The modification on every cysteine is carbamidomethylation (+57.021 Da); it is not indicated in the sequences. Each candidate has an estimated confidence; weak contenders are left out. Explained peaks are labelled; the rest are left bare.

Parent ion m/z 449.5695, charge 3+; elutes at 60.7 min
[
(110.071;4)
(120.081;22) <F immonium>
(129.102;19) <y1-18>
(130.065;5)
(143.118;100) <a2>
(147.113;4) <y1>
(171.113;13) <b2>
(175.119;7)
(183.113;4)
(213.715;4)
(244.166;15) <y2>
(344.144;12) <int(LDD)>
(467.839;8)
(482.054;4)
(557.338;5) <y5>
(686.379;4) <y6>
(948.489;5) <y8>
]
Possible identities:
- GLLDDFEKANPK | very strong
Calculated monoisotopic mass: 1345.6878 Da
Error: -0.8 ppm
Intensity explained: 85%
Bonds covered: 6 of 11
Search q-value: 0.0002

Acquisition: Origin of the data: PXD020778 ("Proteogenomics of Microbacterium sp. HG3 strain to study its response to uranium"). The sample was sourced from Microbacterium sp. Recorded for this sample: strain: HG3. The peptides result from digestion with trypsin. Instrument | Q Exactive HF.